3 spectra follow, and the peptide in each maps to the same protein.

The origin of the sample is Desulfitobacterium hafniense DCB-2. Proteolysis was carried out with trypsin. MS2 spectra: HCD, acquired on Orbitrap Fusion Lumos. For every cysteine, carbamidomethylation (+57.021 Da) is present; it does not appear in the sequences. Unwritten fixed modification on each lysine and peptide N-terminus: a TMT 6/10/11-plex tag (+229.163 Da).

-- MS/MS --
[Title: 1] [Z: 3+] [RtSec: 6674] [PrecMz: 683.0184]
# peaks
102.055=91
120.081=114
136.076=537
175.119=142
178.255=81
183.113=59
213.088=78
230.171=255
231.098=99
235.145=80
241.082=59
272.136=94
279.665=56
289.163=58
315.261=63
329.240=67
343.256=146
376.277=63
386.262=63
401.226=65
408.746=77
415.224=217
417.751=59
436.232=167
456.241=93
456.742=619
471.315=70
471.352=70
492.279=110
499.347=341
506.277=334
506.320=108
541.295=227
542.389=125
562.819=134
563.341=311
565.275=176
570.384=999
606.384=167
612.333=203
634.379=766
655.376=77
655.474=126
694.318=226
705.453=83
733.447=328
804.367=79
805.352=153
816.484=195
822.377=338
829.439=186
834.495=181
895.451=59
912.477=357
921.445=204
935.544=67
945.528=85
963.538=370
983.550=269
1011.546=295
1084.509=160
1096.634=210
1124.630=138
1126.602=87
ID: LYGAVTEYVQEEFNR
Confidence in the match: very high, 99%
Alternatives: -
Fragment annotation: 102.06 [immonium E]; 120.08 [immonium F]; 136.08 [immonium Y]; 175.12 [y(1)]; 213.09 [int TE-H2O]; 230.17 [tag ion]; 231.10 [int TE]; 272.14 [y(2)-NH3]; 289.16 [y(2)]; 315.26 [a(1)]; 343.26 [b(1)]; 436.23 [y(3)]; 506.32 [b(2)]; 563.34 [b(3)]; 565.28 [y(4)]; 606.38 [a(4)]; 634.38 [b(4)]; 694.32 [y(5)]; 705.45 [a(5)]; 733.45 [b(5)]; 804.37 [y(6)-H2O]; 805.35 [y(6)-NH3]; 816.48 [b(6)-H2O]; 822.38 [y(6)]; 834.50 [b(6)]; 921.45 [y(7)]; 935.54 [a(7)]; 945.53 [b(7)-H2O]; 963.54 [b(7)]; 1084.51 [y(8)]; 1126.60 [b(8)]

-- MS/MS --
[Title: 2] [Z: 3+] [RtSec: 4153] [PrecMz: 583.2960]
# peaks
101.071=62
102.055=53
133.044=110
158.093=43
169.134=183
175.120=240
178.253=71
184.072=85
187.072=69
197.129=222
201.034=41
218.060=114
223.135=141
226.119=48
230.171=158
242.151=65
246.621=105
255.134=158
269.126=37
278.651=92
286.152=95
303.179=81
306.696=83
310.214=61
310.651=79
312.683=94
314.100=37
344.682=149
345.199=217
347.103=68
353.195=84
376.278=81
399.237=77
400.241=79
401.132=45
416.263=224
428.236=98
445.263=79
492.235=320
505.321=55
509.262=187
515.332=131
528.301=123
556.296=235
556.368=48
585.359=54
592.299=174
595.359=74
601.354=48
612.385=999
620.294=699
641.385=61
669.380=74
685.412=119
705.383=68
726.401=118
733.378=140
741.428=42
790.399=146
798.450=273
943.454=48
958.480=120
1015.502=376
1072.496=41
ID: DM(+15.99)QIGCGEPVLQR
Confidence in the match: very high, 99%
Alternatives: -
Fragment annotation: 101.07 [immonium Q]; 102.06 [immonium E]; 133.04 [immonium C(cam)]; 158.09 [y(1)-NH3]; 169.13 [int PV-CO]; 175.12 [y(1)]; 187.07 [int GE]; 197.13 [int PV]; 218.06 [int GC]; 230.17 [tag ion]; 242.15 [int QI]; 286.15 [y(2)-NH3]; 303.18 [y(2)]; 306.70 [y(5)++]; 310.21 [int PVL]; 345.20 [b(1)]; 347.10 [int CGE]; 399.24 [y(3)-NH3]; 416.26 [y(3)]; 428.24 [b(2)-CH4SO]; 492.24 [b(2)]; 515.33 [y(4)]; 556.30 [b(3)-CH4SO]; 592.30 [a(3)]; 595.36 [y(5)-NH3]; 612.39 [y(5)]; 620.29 [b(3)]; 669.38 [b(4)-CH4SO]; 705.38 [a(4)]; 726.40 [b(5)-CH4SO]; 733.38 [b(4)]; 741.43 [y(6)]; 790.40 [b(5)]; 798.45 [y(7)]; 943.45 [b(7)-CH4SO]; 958.48 [y(8)]; 1015.50 [y(9)]; 1072.50 [b(8)-CH4SO]

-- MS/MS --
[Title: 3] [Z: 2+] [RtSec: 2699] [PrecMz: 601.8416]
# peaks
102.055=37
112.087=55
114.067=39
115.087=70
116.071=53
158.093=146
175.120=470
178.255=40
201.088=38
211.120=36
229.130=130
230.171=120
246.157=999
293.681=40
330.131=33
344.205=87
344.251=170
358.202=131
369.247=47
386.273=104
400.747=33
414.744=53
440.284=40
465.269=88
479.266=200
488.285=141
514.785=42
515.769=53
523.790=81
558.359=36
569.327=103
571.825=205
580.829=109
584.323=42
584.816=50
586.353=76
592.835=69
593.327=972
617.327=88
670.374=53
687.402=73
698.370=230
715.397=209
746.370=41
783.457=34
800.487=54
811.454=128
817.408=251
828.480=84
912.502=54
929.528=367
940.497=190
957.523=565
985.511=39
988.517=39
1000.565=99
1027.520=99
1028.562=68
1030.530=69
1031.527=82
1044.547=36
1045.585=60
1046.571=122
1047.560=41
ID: RAEELEAR
Confidence in the match: very high, 99%
Alternatives: -
Fragment annotation: 102.06 [immonium E]; 112.09 [immonium R-NH3]; 158.09 [y(1)-NH3]; 175.12 [y(1)]; 201.09 [int AE]; 229.13 [y(2)-NH3]; 230.17 [tag ion]; 246.16 [y(2)]; 330.13 [int AEE]; 358.20 [b(4)++]; 386.27 [b(1)]; 414.74 [b(5)++]; 440.28 [b(2)-NH3]; 479.27 [b(6)++]; 488.29 [y(4)]; 514.79 [b(7)++]; 558.36 [a(3)]; 569.33 [b(3)-NH3]; 586.35 [b(3)]; 592.84 [prec-H2O++]; 593.33 [prec-NH3++]; 617.33 [y(5)]; 687.40 [a(4)]; 698.37 [b(4)-NH3]; 715.40 [b(4)]; 746.37 [y(6)]; 800.49 [a(5)]; 811.45 [b(5)-NH3]; 817.41 [y(7)]; 828.48 [b(5)]; 929.53 [a(6)]; 940.50 [b(6)-NH3]; 957.52 [b(6)]; 1000.57 [a(7)]; 1028.56 [b(7)]

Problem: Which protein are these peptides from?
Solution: Helicase domain protein (Dhaf_0637, B8FV56).

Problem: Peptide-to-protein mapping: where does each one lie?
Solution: LYGAVTEYVQEEFNR (343-357), DMQIGCGEPVLQR (758-770), RAEELEAR (979-986).

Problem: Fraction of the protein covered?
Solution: 3% of the sequence (36 out of 1168 residues).